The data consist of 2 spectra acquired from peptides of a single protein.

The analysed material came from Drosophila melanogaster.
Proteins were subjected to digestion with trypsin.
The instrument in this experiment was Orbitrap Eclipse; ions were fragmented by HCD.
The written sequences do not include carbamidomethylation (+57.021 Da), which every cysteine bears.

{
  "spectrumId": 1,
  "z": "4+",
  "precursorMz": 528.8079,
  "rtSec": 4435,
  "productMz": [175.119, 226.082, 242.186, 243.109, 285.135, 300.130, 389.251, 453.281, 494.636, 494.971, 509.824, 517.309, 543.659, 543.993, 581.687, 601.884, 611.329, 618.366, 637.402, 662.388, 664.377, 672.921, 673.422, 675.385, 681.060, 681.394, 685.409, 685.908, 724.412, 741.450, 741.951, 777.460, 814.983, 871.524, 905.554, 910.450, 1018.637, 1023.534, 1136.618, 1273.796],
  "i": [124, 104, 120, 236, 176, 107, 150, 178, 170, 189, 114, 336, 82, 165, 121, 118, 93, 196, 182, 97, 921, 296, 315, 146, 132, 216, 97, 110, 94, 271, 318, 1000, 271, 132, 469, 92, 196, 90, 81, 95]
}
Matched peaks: y1 +R = 175.119, y3 +LT = 389.251, y4 +Q = 517.309, y5 +F = 664.377, y6 +L = 777.460, y7 +K = 905.554, y7 2+ = 453.281, y8 +L = 1018.637, y8 2+ = 509.824, y10 2+ +AL = 601.884, y11 +A = 1273.796, y11 2+ = 637.402, y12 2+ +A = 672.921, y13 2+ +H = 741.450, y13 3+ = 494.636, y14 2+ +F = 814.983, y14 3+ = 543.659, y15 2+ +L = 871.524, y18 3+ +GNQ = 681.060, b3 +AGN = 243.109, b9 = 910.450, b3-NH3 = 226.082, int LK = 242.186, int FH = 285.135, int GNQ = 300.130, y13 3+ isotope = 494.971, y12 2+ isotope = 673.422, y18 3+ isotope = 681.394, y13 2+ isotope = 741.951
Interpretation: AGNQLFHAAALLKLFQLTR (confident, 99%)

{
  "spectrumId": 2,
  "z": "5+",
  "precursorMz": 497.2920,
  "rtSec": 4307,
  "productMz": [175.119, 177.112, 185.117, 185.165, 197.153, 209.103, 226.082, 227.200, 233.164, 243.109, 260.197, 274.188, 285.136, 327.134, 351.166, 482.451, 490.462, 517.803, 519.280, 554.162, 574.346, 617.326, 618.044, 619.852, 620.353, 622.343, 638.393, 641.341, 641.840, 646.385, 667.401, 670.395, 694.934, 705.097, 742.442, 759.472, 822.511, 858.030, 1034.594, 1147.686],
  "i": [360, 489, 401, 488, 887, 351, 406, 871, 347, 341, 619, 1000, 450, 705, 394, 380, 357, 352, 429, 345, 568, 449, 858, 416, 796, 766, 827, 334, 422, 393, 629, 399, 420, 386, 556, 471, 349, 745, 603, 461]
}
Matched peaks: y2 +LK = 260.197, y5 +TRE = 646.385, y6 +L = 759.472, y8 +FQ = 1034.594, y8 2+ = 517.803, y9 +L = 1147.686, y9 2+ = 574.346, y10 2+ +K = 638.393, y11 2+ +L = 694.934, y14 2+ +AAL = 822.511, y15 2+ +A = 858.030, y16 3+ +H = 618.044, b3 +AGN = 243.109, y6-NH3 = 742.442, b3-NH3 = 226.082
Interpretation: AGNQLFHAAALLKLFQLTRELK (confident, 99%)

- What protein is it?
  Eukaryotic translation initiation factor 3 subunit A (eIF3a, Q9VN25).

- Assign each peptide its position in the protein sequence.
  AGNQLFHAAALLKLFQLTR (290-308), AGNQLFHAAALLKLFQLTRELK (290-311).

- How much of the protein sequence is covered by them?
  22 of 1140 residues covered (2%).